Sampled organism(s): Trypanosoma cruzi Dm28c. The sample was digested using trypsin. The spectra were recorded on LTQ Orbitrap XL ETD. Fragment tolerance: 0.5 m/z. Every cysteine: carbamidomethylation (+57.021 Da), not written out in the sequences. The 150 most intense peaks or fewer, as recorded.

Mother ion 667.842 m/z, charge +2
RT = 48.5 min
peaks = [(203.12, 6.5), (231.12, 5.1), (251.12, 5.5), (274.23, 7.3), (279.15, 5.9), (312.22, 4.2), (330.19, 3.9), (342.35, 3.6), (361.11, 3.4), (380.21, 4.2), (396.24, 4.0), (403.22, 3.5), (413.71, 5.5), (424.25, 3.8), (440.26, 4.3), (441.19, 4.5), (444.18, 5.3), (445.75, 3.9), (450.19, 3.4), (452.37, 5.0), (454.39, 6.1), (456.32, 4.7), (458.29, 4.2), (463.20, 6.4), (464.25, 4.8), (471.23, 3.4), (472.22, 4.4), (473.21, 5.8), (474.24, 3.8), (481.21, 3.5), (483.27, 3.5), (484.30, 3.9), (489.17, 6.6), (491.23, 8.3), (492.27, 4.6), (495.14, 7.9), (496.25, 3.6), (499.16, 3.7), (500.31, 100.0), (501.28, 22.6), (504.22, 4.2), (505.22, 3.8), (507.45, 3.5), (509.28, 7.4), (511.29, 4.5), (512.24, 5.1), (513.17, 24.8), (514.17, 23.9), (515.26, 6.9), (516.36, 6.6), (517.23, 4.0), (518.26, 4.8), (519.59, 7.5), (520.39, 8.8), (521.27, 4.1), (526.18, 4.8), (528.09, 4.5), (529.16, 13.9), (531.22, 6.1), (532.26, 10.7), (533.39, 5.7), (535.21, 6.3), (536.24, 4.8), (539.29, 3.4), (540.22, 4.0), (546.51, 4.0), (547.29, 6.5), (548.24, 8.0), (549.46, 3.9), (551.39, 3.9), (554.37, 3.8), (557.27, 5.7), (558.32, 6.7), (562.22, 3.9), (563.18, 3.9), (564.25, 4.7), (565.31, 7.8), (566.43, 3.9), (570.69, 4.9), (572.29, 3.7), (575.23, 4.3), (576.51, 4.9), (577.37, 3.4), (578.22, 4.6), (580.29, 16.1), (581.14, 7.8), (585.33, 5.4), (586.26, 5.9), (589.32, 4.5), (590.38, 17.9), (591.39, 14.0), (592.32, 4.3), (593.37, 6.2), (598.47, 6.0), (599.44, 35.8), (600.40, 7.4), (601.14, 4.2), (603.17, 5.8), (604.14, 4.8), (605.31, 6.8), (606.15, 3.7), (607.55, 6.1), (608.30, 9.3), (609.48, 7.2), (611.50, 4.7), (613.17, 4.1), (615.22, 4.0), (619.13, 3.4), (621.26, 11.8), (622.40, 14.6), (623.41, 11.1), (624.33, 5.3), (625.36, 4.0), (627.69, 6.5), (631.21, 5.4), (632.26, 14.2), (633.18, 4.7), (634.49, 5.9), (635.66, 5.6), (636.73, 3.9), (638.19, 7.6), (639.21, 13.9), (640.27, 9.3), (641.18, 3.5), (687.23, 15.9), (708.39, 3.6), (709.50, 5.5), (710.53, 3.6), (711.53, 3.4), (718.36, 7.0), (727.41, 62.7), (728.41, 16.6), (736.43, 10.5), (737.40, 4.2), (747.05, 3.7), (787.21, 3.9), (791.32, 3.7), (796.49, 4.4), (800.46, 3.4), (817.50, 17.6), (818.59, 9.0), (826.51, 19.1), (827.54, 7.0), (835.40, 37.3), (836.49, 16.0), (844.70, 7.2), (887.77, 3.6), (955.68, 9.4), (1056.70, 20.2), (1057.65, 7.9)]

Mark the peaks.
  274.23 y2
  403.22 y3
  500.31 y4
  599.44 y5
  727.41 y6
  826.51 y7
  955.68 y8
  1056.70 y9
  529.16 y9 2+
  279.15 b2
  380.21 b3
  509.28 b4
  608.30 b5
  736.43 b6
  835.40 b7
  491.23 b4-H2O
  590.38 b5-H2O
  718.36 b6-H2O
  817.50 b7-H2O
  580.29 a5
  501.28 y4 M+1
  600.40 y5 M+1
  728.41 y6 M+1
  737.40 b6 M+1
  818.59 b7-H2O M+1
  827.54 y7 M+1
  836.49 b7 M+1
  1057.65 y9 M+1

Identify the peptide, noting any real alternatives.
FMTEVQVPEVR (prob. 99%)

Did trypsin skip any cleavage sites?
It has none.

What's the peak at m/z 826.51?
The ion observed at m/z 826.51 is y7. It represents the last 7 residues (VQVPEVR), charge 1+.

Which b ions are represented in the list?
b2, b3, b4, b5, b6 and b7.

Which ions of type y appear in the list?
y2, y3, y4, y5, y6, y7, y8 and y9.